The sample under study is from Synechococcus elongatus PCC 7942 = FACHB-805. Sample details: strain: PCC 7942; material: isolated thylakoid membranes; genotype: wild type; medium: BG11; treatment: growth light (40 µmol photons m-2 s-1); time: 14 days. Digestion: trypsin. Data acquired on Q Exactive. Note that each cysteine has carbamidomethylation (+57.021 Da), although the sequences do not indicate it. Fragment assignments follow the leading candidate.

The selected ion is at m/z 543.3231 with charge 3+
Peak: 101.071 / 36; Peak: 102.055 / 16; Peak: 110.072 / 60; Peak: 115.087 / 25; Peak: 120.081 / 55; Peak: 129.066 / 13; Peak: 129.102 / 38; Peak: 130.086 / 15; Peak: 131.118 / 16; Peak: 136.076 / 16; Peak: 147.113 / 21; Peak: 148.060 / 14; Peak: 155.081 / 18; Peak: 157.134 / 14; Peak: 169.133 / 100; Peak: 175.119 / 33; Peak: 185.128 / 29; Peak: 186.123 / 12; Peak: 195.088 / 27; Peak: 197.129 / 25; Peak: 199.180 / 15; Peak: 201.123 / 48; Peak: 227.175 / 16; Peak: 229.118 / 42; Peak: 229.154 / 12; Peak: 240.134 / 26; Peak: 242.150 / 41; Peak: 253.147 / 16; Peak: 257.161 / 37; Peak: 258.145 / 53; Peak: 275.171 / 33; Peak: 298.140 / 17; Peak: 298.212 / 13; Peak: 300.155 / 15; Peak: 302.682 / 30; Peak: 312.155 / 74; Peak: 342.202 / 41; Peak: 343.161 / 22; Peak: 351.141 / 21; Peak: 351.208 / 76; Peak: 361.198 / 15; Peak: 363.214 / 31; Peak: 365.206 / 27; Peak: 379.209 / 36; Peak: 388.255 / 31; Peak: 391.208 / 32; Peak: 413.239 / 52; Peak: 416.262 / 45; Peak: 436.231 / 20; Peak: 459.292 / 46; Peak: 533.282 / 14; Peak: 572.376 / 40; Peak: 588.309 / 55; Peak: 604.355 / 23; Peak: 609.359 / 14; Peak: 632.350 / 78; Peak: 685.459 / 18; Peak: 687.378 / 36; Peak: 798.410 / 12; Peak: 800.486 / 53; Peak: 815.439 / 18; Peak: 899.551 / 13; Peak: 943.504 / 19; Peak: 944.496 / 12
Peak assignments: 632.350 = b6 | 312.155 = int. PVD | 110.072 = immonium H | 258.145 = y2-17 | 800.486 = y7 | 413.239 = int. DILA | 459.292 = y4 | 342.202 = int. DIL | 242.150 = b2 | 572.376 = y5 | 129.102 = y1-18 | 257.161 = y2-18 | 101.071 = immonium Q | 379.209 = b3 | 275.171 = y2 | 391.208 = int. HGPV | 388.255 = y3 | 365.206 = b7^2 | 604.355 = a6 | 147.113 = y1 | 436.231 = b4 | 943.504 = b9 | 685.459 = y6 | 130.086 = y1-17 | 361.198 = b3-18 | 533.282 = b5 | 609.359 = int. PVDILA | 298.212 = int. ILA | 899.551 = y8
Interpretation: LQHGPVPVDILAIQK, probability 99%
Precursor mass error: +1.1 ppm
Backbone bonds with an ion: 13 of 14
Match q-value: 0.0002
Organism: Synechococcus elongatus
Neutral mass: 1626.947 Da
Order not fixed by the main ion series: L1-Q2
Likely co-fragmented peptide: VENVGTVLQVGDGIAR (3+), giving 175.119 = y1 | 229.118 = b2 | 343.161 = b3 | 416.262 = y4 | 588.309 = y6 | 687.378 = y7 | 815.439 = y8